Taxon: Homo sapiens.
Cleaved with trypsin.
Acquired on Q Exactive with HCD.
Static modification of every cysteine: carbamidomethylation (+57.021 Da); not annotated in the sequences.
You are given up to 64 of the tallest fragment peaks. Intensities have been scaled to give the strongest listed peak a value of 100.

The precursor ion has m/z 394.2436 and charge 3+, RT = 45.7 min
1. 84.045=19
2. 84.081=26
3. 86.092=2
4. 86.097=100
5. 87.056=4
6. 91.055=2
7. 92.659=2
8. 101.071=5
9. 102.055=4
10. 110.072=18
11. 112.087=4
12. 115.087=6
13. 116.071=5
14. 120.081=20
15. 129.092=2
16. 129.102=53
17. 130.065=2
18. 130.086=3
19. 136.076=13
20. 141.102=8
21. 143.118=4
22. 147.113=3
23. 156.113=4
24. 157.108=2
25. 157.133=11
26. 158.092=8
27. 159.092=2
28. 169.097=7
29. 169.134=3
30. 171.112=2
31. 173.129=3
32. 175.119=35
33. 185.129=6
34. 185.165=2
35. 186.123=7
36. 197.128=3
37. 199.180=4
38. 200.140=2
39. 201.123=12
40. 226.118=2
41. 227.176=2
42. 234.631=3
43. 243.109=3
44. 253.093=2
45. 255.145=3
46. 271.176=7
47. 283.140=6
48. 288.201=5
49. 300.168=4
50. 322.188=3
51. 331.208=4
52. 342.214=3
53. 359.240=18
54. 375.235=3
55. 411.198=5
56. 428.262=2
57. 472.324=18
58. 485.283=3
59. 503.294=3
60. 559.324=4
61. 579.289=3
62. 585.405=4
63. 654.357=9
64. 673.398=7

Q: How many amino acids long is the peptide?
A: 11 residues long.

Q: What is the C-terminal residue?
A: Arginine, symbol R.

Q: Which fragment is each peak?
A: [(175.119, "y1 +R"), (288.201, "y2 +L"), (359.240, "y3 +A"), (472.324, "y4 +L"), (585.405, "y5 +L"), (375.235, "y10 3+"), (186.123, "b2 +GK"), (234.631, "b5 2+ +PAN"), (157.108, "y1-H2O"), (158.092, "y1-NH3"), (271.176, "y2-NH3"), (342.214, "y3-NH3"), (169.097, "b2-NH3"), (226.118, "b5-NH3 2+"), (579.289, "b6-NH3"), (157.133, "int. LA-CO"), (185.129, "int. LA"), (199.180, "int. LL-CO"), (227.176, "int. LL"), (243.109, "int. NQ"), (283.140, "int. PAN"), (411.198, "int. PANQ"), (84.045, "immonium Q-NH3"), (84.081, "immonium K-NH3"), (86.097, "immonium L/I"), (87.056, "immonium N"), (101.071, "immonium Q"), (112.087, "immonium R-NH3")]

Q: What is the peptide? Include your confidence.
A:
- GKPANQLLALR [99%]